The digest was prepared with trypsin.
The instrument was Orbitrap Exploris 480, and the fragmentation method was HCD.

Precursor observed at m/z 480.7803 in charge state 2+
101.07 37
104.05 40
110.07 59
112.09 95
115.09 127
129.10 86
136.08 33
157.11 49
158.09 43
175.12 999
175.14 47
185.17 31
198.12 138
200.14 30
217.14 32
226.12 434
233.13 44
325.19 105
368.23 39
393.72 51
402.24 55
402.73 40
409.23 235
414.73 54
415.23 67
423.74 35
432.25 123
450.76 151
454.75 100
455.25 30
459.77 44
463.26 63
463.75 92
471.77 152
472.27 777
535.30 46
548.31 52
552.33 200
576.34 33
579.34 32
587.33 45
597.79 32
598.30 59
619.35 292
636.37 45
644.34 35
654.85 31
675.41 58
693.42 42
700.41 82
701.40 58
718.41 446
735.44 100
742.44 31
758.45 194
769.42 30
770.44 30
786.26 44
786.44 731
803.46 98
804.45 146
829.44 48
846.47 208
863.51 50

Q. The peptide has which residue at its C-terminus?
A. Arginine (R)

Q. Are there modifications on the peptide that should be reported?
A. No.

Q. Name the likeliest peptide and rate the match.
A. PQVARPHR (probable)

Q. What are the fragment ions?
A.
y1+ 175.12
precursor-NH3++ 472.27
b7+ 786.44
y6-NH3+ 718.41
b2+ 226.12
y5-NH3+ 619.35
y3+ 409.23
y7-NH3+ 846.47
b5+ 552.33
a7+ 758.45
precursor-H2O++ 471.77
a2+ 198.12
y7++ 432.25
b3+ 325.19
y6+ 735.44
immonium R-NH3 112.09
immonium H 110.07
y4-NH3+ 548.31
b7++ 393.72
y7+ 863.51
y1-H2O+ 157.11
b5-NH3+ 535.30
y5+ 636.37
y1-NH3+ 158.09
y6++ 368.23
immonium Q 101.07
y7-NH3++ 423.74
b7-NH3+ 769.42

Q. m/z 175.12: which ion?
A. Ion: y1+. m/z: 175.12. Corresponds to the last residue (R), charge 1+.

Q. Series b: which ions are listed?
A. b2, b3, b5 and b7.

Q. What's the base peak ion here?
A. It is y1+ at m/z 175.12: the last residue (R), charge 1+.